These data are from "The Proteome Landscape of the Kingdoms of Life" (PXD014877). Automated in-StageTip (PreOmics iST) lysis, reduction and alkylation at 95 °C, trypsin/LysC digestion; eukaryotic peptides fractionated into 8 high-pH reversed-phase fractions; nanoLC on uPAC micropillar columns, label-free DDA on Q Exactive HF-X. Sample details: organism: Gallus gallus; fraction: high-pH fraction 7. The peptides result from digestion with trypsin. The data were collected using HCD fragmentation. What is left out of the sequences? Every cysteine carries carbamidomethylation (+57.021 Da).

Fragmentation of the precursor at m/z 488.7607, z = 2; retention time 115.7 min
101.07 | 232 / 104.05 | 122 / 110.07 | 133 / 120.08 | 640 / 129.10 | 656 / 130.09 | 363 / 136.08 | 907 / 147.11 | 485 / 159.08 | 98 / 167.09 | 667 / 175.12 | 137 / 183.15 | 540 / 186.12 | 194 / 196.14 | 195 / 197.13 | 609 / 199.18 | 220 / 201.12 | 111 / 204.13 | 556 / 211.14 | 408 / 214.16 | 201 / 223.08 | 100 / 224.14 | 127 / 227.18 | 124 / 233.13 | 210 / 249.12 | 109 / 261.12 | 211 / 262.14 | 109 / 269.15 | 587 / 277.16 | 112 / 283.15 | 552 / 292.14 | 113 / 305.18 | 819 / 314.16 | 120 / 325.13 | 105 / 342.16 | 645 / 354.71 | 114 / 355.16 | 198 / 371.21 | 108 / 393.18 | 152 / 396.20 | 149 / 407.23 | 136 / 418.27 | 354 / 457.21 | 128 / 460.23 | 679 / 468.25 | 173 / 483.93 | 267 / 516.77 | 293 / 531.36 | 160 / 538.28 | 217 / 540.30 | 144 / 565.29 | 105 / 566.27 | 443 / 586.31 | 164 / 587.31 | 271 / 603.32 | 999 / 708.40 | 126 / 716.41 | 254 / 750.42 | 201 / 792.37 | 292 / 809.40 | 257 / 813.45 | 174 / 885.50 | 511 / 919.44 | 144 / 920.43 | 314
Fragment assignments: {"603.32": "y5", "136.08": "immonium Y", "129.10": "y1-H2O", "147.11": "y1", "130.09": "y1-NH3", "716.41": "y6", "261.12": "b2", "233.13": "a2", "813.45": "y7", "393.18": "y3", "407.23": "y7(2+)", "457.21": "int(PLMD)", "104.05": "immonium M", "262.14": "y2"}
Best candidate: YPLPLMDK
Conf.: firm
Calculated monoisotopic mass: 975.5099 Da
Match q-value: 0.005
From protein: NADH-cytochrome b5 reductase (CYB5R2, A0A8V0ZKC7)
Location: 46-53
Taxon: Gallus gallus
Measured neutral mass: 975.507 Da
Residues whose order the peaks leave open: P4-L5